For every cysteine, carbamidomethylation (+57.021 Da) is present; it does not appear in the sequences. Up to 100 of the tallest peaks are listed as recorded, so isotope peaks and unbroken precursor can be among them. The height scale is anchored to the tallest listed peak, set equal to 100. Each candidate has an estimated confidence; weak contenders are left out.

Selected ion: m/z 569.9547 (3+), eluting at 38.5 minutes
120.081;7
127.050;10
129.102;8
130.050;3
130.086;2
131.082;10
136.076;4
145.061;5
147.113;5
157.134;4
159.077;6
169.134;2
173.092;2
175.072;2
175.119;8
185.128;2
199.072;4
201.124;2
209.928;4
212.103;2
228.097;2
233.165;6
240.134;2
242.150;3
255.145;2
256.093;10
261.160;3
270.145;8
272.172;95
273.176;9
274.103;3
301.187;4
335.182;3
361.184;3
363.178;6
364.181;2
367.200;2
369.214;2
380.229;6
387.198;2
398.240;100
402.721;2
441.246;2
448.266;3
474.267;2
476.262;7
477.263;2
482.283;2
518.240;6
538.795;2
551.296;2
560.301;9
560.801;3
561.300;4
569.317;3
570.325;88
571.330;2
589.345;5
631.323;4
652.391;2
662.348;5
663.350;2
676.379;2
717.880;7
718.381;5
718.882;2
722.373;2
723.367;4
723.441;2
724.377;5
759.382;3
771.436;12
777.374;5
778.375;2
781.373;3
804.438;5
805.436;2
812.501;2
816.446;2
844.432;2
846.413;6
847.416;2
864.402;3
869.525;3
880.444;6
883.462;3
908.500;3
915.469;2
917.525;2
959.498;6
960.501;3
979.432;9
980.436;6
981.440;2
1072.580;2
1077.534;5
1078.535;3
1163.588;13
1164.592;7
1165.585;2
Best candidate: GSEPGAHILSGAIMDPR
Confidence: 0.99
Formula: C72H118N22O24S
Theoretical neutral mass: 1706.8410 Da
Precursor mass error: +0.7 ppm
Bonds covered: 11 of 16
From protein: Electron transfer flavoprotein-ubiquinone oxidoreductase (fixC, Q0KC07)
Protein positions: 55-71
Organism: Cupriavidus necator
Residues the ladder does not order: G1-S2, P4-H7, G11-A12
Annotated peaks:
  127.050 b2-H2O
  145.061 b2
  175.119 y1
  242.150 int. GAI
  255.145 y2-NH3
  256.093 b3-H2O
  272.172 y2
  273.176 y2 13C
  274.103 b3
  363.178 int. PGAH
  364.181 int. PGAH 13C
  387.198 y3
  476.262 int. PGAHI
  477.263 int. PGAHI 13C
  518.240 y4
  589.345 int. PGAHIL
  631.323 y5
  717.880 y14 2+
  718.381 y14 2+ 13C
  718.882 y14 2+ 13C2
  759.382 y7
  844.432 b9-H2O
  846.413 y8
  847.416 y8 13C
  959.498 y9
  960.501 y9 13C
  1072.580 y10
  1077.534 b12
  1078.535 b12 13C

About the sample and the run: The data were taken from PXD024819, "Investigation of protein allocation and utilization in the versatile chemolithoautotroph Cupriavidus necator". Organism(s): Cupriavidus necator H16. Experimental condition: strain: H16 (DSM 428); genome: GCA_000009285.2; material: whole cells; setting: chemostat steady state; medium: minimal medium, ammonium limitation (fructose carbon source); dilution rate: 0.25 per hour. The enzyme used for digestion was trypsin. The peptide ions were fragmented by HCD; the mass spectrometer was Q Exactive HF.